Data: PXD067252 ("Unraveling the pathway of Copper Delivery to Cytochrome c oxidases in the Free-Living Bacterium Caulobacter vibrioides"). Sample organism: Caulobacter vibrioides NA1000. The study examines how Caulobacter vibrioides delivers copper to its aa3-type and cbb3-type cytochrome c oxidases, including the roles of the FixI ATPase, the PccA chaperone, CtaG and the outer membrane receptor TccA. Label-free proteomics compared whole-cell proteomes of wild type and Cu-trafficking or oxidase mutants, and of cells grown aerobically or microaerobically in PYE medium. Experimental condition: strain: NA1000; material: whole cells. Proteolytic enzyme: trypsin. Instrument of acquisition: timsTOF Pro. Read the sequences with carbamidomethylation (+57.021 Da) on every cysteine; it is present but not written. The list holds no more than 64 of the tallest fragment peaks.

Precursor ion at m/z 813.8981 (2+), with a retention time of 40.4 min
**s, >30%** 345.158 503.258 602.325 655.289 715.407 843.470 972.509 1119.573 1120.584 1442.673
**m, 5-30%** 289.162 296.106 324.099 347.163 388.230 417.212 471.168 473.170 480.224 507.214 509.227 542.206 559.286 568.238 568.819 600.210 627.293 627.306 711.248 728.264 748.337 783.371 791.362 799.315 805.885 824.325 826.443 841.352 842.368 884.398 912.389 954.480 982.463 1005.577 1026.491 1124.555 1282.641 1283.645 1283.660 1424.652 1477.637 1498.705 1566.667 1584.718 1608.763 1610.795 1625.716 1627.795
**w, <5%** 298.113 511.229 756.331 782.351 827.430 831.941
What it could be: {"AICYFEQIVDVNR": 0.99}
Chemical formula: C72H111N19O22S | Mass error: -3.4 ppm | Share of listed intensity explained: 64% | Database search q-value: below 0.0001 | Precursor neutral mass: 1625.782 Da | Residues whose order the peaks leave open: A1-I2, N12-R13
Interpreted peaks: 289.162 y2+; 388.230 y3+; 503.258 y4+; 602.325 y5+; 715.407 y6+; 843.470 y7+; 972.509 y8+; 1119.573 y9+; 1282.641 y10+; 1442.673 y11+; 345.158 b3+; 655.289 b5+; 912.389 b7+; 826.443 y7-NH3+; 1424.652 y11-H2O+; 627.293 a5+; 884.398 a7+; 296.106 int. CY-CO; 324.099 int. CY; 471.168 int. CYF; 568.238 int. YFEQ; 600.210 int. CYFE; 1283.645 y10+ isotope